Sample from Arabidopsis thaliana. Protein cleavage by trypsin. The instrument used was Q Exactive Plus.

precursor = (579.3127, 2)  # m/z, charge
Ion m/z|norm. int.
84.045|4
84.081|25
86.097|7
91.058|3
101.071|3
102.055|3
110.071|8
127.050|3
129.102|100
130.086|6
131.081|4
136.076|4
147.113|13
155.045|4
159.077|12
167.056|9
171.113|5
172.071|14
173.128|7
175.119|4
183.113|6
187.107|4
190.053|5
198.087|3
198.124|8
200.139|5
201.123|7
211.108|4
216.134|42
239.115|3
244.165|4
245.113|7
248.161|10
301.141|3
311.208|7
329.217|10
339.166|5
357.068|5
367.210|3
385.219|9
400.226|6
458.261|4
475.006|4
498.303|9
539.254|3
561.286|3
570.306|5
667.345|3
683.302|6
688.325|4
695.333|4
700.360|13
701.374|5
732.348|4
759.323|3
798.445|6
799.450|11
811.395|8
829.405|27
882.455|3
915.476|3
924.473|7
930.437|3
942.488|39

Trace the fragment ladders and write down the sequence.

Neutral precursor mass: 1156.611 Da, from m/z 579.3127 at charge 2+.

y series from the C-terminal end, starting value H2O + H+ (19.018):
y1 147.113: +128.095 = K
y2 248.161: +101.048 = T
y3 385.219: +137.058 = H
y4 498.303: +113.084 = L/I
y6 700.360: +202.057 = possibly D + S
y7 829.405: +129.045 = E
y8 942.488: +113.083 = L/I
Between the last y ion and the whole peptide (MH+): 215.13 = possibly K + S

b series, N-terminal residue first, counted from a proton (1.007):
b2 216.134: +215.127 = possibly K + S
b3 329.217: +113.083 = L/I
b4 458.261: +129.044 = E

So far the sequence reads <gap 215.127>LE<gap 202.057>LHTK, with masses in place of the unread parts. Each L may be isoleucine.

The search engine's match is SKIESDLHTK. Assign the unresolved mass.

215.127: SK, 215.127 by calculation
202.057: SD, 202.059 by calculation
The whole peptide comes to 1156.609 Da, against 1156.611 measured.

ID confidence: 0.99
Assigned peaks: [(84.05, "immonium E-18"), (84.08, "immonium K-17"), (86.10, "immonium L/I"), (102.06, "immonium E"), (110.07, "immonium H"), (129.10, "y_1-18"), (130.09, "y_1-17"), (147.11, "y_1"), (198.12, "b_2-18"), (216.13, "b_2"), (239.12, "int(HT)"), (248.16, "y_2"), (311.21, "b_3-18"), (329.22, "b_3"), (367.21, "y_3-18"), (385.22, "y_3"), (458.26, "b_4"), (498.30, "y_4"), (570.31, "precursor-18(2+)"), (700.36, "y_6"), (811.40, "y_7-18"), (829.41, "y_7"), (924.47, "y_8-18"), (942.49, "y_8")]